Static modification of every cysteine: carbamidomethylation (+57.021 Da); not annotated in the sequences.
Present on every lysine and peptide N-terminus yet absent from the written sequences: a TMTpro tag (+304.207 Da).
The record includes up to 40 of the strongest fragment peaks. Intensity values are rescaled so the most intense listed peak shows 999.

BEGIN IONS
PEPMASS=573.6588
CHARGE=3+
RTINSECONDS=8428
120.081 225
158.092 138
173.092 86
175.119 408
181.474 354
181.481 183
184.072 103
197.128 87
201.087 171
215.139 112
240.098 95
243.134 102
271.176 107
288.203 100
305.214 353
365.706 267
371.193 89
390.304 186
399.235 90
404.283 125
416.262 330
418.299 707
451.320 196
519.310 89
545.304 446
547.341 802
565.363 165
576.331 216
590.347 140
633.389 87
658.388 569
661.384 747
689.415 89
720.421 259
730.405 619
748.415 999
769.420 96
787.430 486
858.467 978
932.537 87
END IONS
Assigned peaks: b4 at 748.415, y7 at 858.467, b2 at 547.341, b3 at 661.384, b1 at 418.299, b4-H2O at 730.405, y5 at 658.388, y6 at 787.430, y4 at 545.304, y1 at 175.119, tag ion at 305.214, y3 at 416.262, a4 at 720.421, a1 at 390.304, internal-AE at 201.087, y1-NH3 at 158.092, internal-EL-CO at 215.139, y2-NH3 at 271.176, internal-EL at 243.134, y2 at 288.203, y6-H2O at 769.420, y3-NH3 at 399.235, internal-LEQ at 371.193, b6 at 932.537, a3 at 633.389, internal-AE-CO at 173.092
Interpretation: LENSLAELEQLR (prob. 99%)
PTMs: only the fixed ones; Molecular formula: C68[13C]7H128N18[15N]2O25; Theoretical neutral mass: 1717.9535 Da; Mass error: +0.6 ppm; Matched intensity: 80%; Backbone bonds with an ion: 11 of 11; Protein: Nucleoprotein TPR (Tpr, F6ZDS4); Position in protein: 657-668; Taxon: Mus musculus; Precursor neutral mass: 1717.955 Da; Order taken from the database: none

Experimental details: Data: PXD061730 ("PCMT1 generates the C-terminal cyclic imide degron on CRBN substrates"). Species in the dataset: Homo sapiens and Mus musculus. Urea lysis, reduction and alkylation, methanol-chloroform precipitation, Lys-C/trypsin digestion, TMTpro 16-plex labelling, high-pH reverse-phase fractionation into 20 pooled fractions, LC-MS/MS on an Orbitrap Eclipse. Experimental condition: run type: fraction series; material: hippocampus; tmt channels: wild type and Crbn knockout mice (4 each); fraction: 4. Enzyme used for proteolysis: trypsin. Instrument and fragmentation method: Orbitrap Eclipse, HCD.